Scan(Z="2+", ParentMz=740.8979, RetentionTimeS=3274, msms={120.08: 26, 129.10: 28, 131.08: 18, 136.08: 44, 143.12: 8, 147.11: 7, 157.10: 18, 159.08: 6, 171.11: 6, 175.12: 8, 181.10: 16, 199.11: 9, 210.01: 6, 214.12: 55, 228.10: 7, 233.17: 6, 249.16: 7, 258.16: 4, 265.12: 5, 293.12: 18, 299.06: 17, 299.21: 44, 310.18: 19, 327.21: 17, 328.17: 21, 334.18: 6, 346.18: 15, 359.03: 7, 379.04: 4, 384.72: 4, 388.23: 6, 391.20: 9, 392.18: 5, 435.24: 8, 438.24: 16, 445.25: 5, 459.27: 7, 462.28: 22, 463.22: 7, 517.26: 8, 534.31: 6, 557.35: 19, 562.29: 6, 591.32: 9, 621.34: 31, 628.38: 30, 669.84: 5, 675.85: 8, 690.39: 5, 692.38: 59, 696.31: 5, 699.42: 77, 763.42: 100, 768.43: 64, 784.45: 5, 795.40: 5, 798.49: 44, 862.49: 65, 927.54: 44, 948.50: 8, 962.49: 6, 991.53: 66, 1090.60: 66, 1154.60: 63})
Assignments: a2 = 129.10 | int. AS-CO = 131.08 | Y immonium = 136.08 | int. GL-CO = 143.12 | b2 = 157.10 | int. AS = 159.08 | int. GL = 171.11 | y1 = 175.12 | b3 = 214.12 | y2-CH4SO = 258.16 | int. YE-CO = 265.12 | int. YE = 293.12 | a4 = 299.21 | b4 = 327.21 | int. GLY = 334.18 | int. YEV = 392.18 | y3 = 435.24 | int. GLYE = 463.22 | y4 = 534.31 | y5-CH4SO = 557.35 | y5 = 621.34 | y6-CH4SO = 628.38 | y6 = 692.38 | y7-CH4SO = 699.42 | y7 = 763.42 | y8-CH4SO = 798.49 | y8 = 862.49 | y9-CH4SO = 927.54 | y9 = 991.53 | y10-CH4SO = 1090.60 | y10 = 1154.60
Leading candidate: GVGLYEVAASVIM[Oxidation]R
Estimated confidence: very high
PTMs: oxidation on M13
Molecular formula: C65H109N17O20S
Matched intensity: 72%
Taxon: Homo sapiens
Residues whose order the peaks leave open: G1-V2, I12-M13

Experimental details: The sample derives from Homo sapiens. Fragmentation: HCD.